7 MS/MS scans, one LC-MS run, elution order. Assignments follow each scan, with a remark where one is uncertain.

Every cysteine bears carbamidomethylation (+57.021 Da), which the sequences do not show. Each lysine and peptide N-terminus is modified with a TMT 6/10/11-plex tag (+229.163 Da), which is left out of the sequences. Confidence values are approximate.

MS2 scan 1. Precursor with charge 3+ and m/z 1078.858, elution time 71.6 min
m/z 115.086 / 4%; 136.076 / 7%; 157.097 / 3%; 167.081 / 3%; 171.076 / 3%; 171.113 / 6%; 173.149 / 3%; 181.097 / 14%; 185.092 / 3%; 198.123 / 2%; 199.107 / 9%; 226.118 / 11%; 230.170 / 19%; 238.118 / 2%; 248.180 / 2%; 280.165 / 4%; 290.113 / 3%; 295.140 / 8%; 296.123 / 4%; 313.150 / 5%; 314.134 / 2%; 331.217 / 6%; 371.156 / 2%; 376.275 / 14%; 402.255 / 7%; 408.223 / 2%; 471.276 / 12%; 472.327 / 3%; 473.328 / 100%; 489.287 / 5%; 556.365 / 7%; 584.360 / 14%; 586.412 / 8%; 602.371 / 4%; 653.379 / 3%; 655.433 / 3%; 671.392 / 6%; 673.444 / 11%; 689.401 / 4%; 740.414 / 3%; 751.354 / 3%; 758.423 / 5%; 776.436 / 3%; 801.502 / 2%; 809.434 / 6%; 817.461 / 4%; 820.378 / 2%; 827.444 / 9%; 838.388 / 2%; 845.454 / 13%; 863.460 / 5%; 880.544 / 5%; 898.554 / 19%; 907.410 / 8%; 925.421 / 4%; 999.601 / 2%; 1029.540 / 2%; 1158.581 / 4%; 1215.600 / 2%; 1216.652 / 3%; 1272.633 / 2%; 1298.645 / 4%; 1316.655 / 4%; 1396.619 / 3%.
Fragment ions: y2 (473.33), tag ion (230.17), y6 (898.55), y1 (376.28), b4-H2O (584.36), internal-TP-H2O (181.10), b7-H3PO4 (845.45), b3-H2O (471.28), y4 (673.44), internal-PQ (226.12), internal-TP (199.11), y3 (586.41), internal-PQS-H2O (295.14), Y immonium (136.08), b2 (402.26), b1 (331.22), internal-TP-CO (171.11), b5-H2O (671.39), internal-PQS (313.15), b6-H2O (758.42), b3 (489.29), y6-H2O (880.54), b7-H2O (925.42), b10-H3PO4 (1158.58), b12-H3PO4 (1316.66), b5 (689.40), internal-PSE-H2O (296.12), b4 (602.37), y9 (1216.65), internal-VG (157.10), b6 (776.44), internal-PS-H2O (167.08), internal-PS (185.09), y4-H2O (655.43), b12-H2O (1396.62), internal-PSEG (371.16), b9-H3PO4 (1029.54), internal-PSE (314.13), y7 (999.60), b11-H3PO4 (1215.60), internal-PQ-CO (198.12), y5 (801.50)
Potential peptides: {"TASISSS[Phospho]PSEGTPTVGSYGCTPQSLPK": "possible, 60%", "TASISSSPS[Phospho]EGTPTVGSYGCTPQSLPK": "unlikely, 15%", "TASISS[Phospho]SPSEGTPTVGSYGCTPQSLPK": "unlikely, 10%"}
The site of the modification is ambiguous.

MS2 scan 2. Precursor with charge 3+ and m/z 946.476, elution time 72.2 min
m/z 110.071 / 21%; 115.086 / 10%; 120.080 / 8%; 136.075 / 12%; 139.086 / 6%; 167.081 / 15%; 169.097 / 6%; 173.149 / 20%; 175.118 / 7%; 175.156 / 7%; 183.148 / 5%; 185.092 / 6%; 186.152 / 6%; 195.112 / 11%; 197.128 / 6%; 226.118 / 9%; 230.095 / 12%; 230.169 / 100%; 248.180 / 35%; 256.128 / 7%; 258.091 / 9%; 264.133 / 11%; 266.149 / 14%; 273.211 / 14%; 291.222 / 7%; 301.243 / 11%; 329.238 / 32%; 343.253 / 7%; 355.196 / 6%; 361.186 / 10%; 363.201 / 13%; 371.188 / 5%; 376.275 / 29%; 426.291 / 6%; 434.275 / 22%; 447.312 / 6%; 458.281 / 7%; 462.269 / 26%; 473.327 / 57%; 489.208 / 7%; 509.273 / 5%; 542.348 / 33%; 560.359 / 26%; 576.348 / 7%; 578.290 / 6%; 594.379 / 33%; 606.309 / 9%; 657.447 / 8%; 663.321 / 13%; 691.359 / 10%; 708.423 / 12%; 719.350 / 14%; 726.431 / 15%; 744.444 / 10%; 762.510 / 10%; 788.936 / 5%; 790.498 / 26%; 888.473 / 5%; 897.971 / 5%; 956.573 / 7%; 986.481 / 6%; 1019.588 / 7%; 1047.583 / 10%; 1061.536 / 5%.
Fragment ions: tag ion (230.17), y2 (473.33), b4 (594.38), y3-H2O (542.35), b1 (329.24), y1 (376.28), b6 (790.50), y3 (560.36), internal-PPAPV (462.27), y5-H2O (726.43), internal-PPA (266.15), internal-PPAP (363.20), a1 (301.24), y5 (744.44), b8 (1047.58), a6 (762.51), a8 (1019.59), b2 (426.29), internal-AVPS (355.20)
Potential peptides: {"VPPAPVPCPPPS[Phospho]PGPS[Phospho]AVPSSPK": "possible, 50%", "VPPAPVPCPPPS[Phospho]PGPSAVPS[Phospho]SPK": "unlikely, 15%", "VPPAPVPCPPPSPGPS[Phospho]AVPS[Phospho]SPK": "unlikely, 10%", "VPPAPVPCPPPS[Phospho]PGPSAVPSS[Phospho]PK": "unlikely, 5%", "something else": "unlikely, 20%"}
The site of the modification is ambiguous.

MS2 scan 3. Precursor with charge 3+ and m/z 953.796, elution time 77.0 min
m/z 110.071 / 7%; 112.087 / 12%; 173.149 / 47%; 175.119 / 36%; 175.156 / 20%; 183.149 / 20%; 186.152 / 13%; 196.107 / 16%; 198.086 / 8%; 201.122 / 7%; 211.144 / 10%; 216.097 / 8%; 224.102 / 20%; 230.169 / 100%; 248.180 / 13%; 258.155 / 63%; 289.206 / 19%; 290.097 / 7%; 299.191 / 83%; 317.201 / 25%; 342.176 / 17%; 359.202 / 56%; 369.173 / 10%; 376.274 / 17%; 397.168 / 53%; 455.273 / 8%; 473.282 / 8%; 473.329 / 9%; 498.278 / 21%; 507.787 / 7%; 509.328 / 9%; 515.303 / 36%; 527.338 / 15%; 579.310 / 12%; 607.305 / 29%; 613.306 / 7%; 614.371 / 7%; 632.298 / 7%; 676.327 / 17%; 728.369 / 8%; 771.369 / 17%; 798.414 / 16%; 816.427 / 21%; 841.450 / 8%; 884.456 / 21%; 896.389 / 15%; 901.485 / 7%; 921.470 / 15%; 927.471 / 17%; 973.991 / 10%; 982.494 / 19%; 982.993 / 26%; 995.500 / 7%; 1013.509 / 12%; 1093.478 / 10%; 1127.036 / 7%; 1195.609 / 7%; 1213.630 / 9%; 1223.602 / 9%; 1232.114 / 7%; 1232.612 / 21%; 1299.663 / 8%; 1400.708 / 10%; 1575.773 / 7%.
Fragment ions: tag ion (230.17), y4++ (258.16), y3 (359.20), b1 (397.17), y1 (175.12), y4 (515.30), b3 (607.31), y18++ M+1 (982.99), y8-NH3 (884.46), y4-NH3 (498.28), internal-PI-CO (183.15), y18++ (982.49), y7-NH3 (771.37), y3-NH3 (342.18), b4-H2O (676.33), b6-H3PO4 (798.41), b6 (896.39), R-NH3 immonium (112.09), b8-H3PO4 (1013.51), a3 (579.31), internal-PI (211.14), y13-NH3 (1400.71), a1 (369.17), b8-H2O (1093.48), b3-H3PO4 (509.33), b10-H3PO4 (1213.63), y23-NH3++ (1223.60), internal-QS-H2O (198.09), y12-NH3 (1299.66), internal-QS (216.10), y5-NH3 (613.31), y21++ (1127.04), y23++ (1232.11), internal-SSD (290.10), y8 (901.49), y9++ (507.79), internal-IS (201.12)
Potential peptides: {"S[Phospho]PISSDQSLSMTSNTILSADRPSR": "probable, 90%"}
Molecular formula: C111[13C]4H197N33[15N]O46PS

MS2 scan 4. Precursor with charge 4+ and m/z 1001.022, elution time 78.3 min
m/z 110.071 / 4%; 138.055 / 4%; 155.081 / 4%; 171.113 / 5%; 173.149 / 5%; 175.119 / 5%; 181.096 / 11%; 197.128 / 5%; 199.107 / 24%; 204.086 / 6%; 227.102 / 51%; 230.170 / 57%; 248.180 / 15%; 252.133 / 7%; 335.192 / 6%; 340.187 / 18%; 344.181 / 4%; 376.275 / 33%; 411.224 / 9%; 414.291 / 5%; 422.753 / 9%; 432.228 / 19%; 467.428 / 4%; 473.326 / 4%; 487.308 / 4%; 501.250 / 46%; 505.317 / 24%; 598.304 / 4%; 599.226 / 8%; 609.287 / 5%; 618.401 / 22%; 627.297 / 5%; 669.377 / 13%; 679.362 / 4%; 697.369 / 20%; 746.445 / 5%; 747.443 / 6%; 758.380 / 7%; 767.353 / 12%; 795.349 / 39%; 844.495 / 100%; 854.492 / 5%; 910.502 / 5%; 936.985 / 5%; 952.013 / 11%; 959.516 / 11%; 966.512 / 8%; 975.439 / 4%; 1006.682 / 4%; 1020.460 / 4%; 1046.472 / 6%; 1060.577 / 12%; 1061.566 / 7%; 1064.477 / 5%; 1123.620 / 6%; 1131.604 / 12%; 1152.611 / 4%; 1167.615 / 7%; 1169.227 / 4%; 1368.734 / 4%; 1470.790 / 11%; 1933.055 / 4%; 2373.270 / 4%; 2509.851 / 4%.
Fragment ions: y5 (844.50), tag ion (230.17), internal-PE (227.10), b3-H3PO4 (501.25), b5 (795.35), y1 (376.28), y2 (505.32), internal-PT (199.11), y3 (618.40), b5-H3PO4 (697.37), b2 (432.23), internal-PEL (340.19), a5 (767.35), y8 (1131.60), y7 (1060.58), y6 (959.52), internal-PT-H2O (181.10), y11 (1470.79), internal-PELA (411.22), y5++ (422.75), b3 (599.23), b8-H3PO4 (966.51), b21-H3PO4++ (1167.62), y4 (747.44), b8-H2O (1046.47), b15-H3PO4++ (910.50), internal-PELATD (627.30), internal-PV (197.13), internal-AV (171.11), b8 (1064.48), b4-H3PO4 (598.30), y2-H2O (487.31), b7-H2O (975.44), internal-GP (155.08)
Potential peptides: {"SDS[Phospho]PVPTAPTSGGPKPSTASAVPELATDPELEK": "confident, 99%"}
Molecular formula: C163[13C]12H286N38[15N]3O62P

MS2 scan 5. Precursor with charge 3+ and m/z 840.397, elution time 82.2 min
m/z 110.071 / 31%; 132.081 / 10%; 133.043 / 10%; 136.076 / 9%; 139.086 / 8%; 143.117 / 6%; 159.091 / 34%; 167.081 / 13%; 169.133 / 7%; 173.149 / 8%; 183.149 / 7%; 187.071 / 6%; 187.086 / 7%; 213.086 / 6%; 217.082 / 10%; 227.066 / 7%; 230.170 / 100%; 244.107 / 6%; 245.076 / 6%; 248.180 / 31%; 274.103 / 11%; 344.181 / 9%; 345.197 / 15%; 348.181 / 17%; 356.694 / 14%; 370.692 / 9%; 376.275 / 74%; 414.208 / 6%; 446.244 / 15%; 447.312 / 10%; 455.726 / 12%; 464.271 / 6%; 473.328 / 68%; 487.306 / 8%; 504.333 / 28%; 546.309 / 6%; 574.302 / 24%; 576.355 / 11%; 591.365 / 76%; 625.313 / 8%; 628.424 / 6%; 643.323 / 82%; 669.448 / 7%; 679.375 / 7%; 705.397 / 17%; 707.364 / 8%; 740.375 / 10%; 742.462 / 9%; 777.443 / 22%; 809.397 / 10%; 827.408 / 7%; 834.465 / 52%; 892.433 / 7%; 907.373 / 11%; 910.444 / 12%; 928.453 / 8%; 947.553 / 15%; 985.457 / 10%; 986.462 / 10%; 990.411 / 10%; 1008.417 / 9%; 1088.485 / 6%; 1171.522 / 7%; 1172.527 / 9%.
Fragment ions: tag ion (230.17), b4-H3PO4 (643.32), y3 (591.37), y1 (376.28), y5 (834.47), W immonium (159.09), y2 (504.33), b3 (574.30), y4 (777.44), b2 (446.24), y6 (947.55), b1 (345.20), internal-SEG (274.10), b6-H2O (907.37), C(cam) immonium (133.04), b5-H3PO4 (740.38), internal-SE (217.08), b7-H2O (1008.42), y2-NH3 (487.31), b7-H3PO4 (928.45), b6-H3PO4 (827.41), internal-EG (187.07), internal-GW (244.11), b8-H3PO4 (1088.49), a3 (546.31)
Potential peptides: {"DTQS[Phospho]PSTCSEGLLGWSQK": "probable, 90%"}
Molecular formula: C98[13C]8H170N25[15N]2O39PS

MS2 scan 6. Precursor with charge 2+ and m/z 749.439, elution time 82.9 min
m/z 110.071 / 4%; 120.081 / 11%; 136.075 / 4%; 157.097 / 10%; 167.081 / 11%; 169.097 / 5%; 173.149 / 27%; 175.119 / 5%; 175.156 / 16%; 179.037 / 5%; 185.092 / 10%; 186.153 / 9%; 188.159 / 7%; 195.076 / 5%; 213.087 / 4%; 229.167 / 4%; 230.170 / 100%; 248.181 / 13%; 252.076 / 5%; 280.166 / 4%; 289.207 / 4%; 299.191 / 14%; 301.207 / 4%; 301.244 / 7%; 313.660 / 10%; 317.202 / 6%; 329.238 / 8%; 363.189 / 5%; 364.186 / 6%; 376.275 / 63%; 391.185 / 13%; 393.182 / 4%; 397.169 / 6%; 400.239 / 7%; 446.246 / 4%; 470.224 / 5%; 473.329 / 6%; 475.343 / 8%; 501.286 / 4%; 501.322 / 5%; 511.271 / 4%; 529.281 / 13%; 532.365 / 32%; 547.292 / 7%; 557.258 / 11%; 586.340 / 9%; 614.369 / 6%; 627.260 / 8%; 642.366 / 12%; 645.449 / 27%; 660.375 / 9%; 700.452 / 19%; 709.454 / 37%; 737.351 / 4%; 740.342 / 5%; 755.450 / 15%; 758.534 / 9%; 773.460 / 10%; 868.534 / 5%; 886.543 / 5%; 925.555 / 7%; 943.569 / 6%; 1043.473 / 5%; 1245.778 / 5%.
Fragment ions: tag ion (230.17), y1 (376.28), y3 (532.37), y4 (645.45), p-H3PO4++ (700.45), b5-H3PO4 (755.45), b3-H3PO4 (529.28), b4-H3PO4 (642.37), y5 (758.53), y2 (475.34), b3 (627.26), b7-H3PO4 (925.56), b2-H3PO4 (400.24), b1 (397.17), a2 (470.22), b4 (740.34), b6-H3PO4 (868.53)
Potential peptides: {"S[Phospho]TELLLGVK": "likely, 75%", "ST[Phospho]ELLLGVK": "unlikely, 20%"}
The site of the modification is ambiguous.

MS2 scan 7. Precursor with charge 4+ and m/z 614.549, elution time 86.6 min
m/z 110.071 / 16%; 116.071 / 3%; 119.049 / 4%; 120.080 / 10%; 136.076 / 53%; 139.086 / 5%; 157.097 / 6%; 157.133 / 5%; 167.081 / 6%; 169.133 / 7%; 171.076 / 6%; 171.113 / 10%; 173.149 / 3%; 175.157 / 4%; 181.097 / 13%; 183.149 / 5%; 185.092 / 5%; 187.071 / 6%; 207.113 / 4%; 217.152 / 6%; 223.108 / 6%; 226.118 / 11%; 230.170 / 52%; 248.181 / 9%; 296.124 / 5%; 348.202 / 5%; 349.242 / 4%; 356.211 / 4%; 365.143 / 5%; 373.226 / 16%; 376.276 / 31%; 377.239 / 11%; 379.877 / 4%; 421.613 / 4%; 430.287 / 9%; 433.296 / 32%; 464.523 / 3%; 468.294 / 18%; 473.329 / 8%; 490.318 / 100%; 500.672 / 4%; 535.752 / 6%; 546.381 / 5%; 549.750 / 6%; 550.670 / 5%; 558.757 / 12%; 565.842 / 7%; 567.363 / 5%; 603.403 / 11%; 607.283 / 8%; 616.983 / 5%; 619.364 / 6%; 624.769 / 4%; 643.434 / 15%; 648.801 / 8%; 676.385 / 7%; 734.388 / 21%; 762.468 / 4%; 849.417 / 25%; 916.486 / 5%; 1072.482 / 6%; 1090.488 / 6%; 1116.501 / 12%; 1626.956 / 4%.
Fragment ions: b2 (490.32), Y immonium (136.08), tag ion (230.17), y2 (433.30), y1 (376.28), b5 (849.42), b4 (734.39), b1 (377.24), y4 (603.40), F immonium (120.08), internal-LG (171.11), y2++ (217.15), b3 (619.36), a1 (349.24)
Potential peptides: {"FLEDDTS[Phospho]DPTYTSALGGK": "unlikely, 20%", "FLEDDTSDPTYT[Phospho]SALGGK": "unlikely, 15%", "FLEDDTSDPTY[Phospho]TSALGGK": "unlikely, 15%", "FLEDDTSDPTYTS[Phospho]ALGGK": "unlikely, 15%", "something else": "unlikely, 35%"}
The site of the modification is ambiguous.

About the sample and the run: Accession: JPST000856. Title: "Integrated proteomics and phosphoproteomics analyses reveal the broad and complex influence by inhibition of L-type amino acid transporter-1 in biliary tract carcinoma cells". Species: Homo sapiens. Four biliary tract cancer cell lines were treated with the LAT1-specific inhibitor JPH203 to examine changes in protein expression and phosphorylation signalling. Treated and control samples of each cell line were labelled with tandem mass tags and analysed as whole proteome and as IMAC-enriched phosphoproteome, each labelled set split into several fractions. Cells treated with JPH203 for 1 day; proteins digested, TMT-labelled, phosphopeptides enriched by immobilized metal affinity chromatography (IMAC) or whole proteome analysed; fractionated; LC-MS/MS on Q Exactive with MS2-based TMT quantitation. Sample conditions: strain: HuCCT1; material: biliary tract cancer cells; extract: IMAC phosphopeptide enrichment. Protease used: trypsin. Run on Q Exactive.